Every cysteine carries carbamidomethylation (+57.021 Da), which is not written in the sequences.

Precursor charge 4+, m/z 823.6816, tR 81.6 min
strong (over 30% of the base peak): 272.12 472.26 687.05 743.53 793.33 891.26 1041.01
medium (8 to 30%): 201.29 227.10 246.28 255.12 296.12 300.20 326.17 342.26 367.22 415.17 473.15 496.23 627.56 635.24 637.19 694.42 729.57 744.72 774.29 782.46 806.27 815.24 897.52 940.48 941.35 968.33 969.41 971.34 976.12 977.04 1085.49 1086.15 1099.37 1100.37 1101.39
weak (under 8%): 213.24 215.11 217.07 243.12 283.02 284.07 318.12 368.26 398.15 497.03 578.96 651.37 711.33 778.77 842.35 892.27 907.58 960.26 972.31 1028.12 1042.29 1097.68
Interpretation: TINIHRPFMFDLVPVVAEIMADFYPEVK, 99%
Mods: none | Formula: C155H235N35O40S2 | Matched intensity: 56% | Backbone bonds with an ion: 15 of 27 | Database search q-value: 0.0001 | Protein: Alanine--tRNA ligase (alaS, O34526) | Residues whose order the peaks leave open: T1-I2, N3-D11, V13-P14, P25-E26, V27-K28
Identified fragments: 793.33 (b13++ or b21-H2O+++); 472.26 (y4); 743.53 (b12++); 1041.01 (b18++); 891.26 (b15++); 687.05 (b11++); 968.33 (y8); 1099.37 (y9); 1100.37 (y9 isotope); 897.52 (y7); 969.41 (y8 isotope); 246.28 (y2); 940.48 (b16++); 976.12 (b17++); 473.15 (y4 isotope); 806.27 (y14++); 782.46 (y6); 635.24 (y5); 627.56 (b16+++); 215.11 (b2); 318.12 (y5++)

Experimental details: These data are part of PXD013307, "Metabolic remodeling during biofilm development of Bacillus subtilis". The material is from Bacillus subtilis subsp. subtilis NCIB 3610 = ATCC 6051 = DSM 10. Sample details: strain: NCIB 3610; material: pellicle biofilm cells; time: 28 h. Peptides were produced with trypsin as the protease. Ion dissociation was performed by HCD. Fragments were measured at unit resolution, so match them within 0.5 m/z.